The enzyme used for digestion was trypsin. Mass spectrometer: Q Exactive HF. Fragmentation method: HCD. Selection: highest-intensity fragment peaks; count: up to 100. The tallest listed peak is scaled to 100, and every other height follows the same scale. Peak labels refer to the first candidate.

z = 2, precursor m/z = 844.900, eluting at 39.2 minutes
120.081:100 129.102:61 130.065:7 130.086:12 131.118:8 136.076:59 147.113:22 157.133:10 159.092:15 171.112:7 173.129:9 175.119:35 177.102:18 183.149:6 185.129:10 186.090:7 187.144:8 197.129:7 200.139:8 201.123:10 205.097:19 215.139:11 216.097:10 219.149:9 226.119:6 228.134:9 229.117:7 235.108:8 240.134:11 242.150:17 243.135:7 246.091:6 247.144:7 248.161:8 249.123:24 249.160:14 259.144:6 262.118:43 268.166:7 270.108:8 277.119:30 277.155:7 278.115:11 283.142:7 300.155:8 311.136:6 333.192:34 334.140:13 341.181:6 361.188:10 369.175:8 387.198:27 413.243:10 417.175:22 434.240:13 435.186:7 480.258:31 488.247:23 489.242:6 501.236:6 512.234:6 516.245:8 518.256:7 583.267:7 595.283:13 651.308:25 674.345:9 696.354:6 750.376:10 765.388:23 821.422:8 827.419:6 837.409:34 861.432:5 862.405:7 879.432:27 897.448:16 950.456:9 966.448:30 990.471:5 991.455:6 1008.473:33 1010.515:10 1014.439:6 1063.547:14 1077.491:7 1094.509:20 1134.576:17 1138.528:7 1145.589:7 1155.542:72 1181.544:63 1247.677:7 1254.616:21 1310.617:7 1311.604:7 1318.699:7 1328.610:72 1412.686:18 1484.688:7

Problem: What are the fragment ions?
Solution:
175.12 → y1+ +R
480.26 → y4+ +AAY
595.28 → y5+ +D
765.39 → y7+ +GI
879.43 → y8+ +N
1008.47 → y9+ +E
1155.54 → y10+ +F
1254.62 → y11+ +V
1412.69 → y13+ +GT
277.12 → b2+ +FE
334.14 → b3+ +G
435.19 → b4+ +T
1094.51 → b10+
862.41 → y8-NH3+
990.47 → y9-H2O+
991.46 → y9-NH3+
417.18 → b4-H2O+
516.25 → b5-H2O+
1077.49 → b10-NH3+
249.12 → a2+
300.16 → int(IDA)
120.08 → imm(F)
136.08 → imm(Y)

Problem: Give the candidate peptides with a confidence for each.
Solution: FEGTVFENGIDAAYR
Conf.: firm

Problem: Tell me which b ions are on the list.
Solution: b2, b3, b4 and b10.

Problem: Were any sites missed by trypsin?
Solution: The peptide contains none.

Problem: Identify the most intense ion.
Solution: m/z 120.081 is labelled imm(F), which refers to the immonium ion of phenylalanine.

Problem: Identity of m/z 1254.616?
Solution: The signal at m/z 1254.616 corresponds to y11+, namely the last 11 residues (VFENGIDAAYR), charge 1+.